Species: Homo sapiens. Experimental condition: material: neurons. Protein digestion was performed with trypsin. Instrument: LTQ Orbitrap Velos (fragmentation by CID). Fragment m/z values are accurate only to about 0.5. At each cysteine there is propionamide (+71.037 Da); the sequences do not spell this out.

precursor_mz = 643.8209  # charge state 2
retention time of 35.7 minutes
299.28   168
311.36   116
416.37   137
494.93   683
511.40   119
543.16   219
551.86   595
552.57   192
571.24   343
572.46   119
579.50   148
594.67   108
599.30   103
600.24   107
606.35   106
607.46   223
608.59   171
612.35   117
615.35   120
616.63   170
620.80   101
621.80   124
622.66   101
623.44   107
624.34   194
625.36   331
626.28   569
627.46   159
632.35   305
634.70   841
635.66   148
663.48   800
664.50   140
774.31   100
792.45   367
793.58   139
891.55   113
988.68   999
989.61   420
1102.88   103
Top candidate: IANPVEGSTDRQ
Match confidence: 99%
Mods: none
Elemental formula: C52H87N17O21
Monoisotopic mass: 1285.6262 Da
Cleavages seen: 6 of 11
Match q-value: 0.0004
Species: Homo sapiens
Observed mass: 1285.627 Da
Peptide ends: one end was not made by the enzyme
Order not fixed by the main ion series: I1-A2, S8-Q12
Labelled peaks:
- b3, 299.28
- y9++, 494.93
- y10++, 551.86
- y5, 606.35
- b6-NH3, 607.46
- b6, 624.34
- precursor-H2O++, 634.70
- y6, 663.48
- y6 M+1, 664.50
- y7, 792.45
- y7 M+1, 793.58
- y8, 891.55
- y9, 988.68
- y9 M+1, 989.61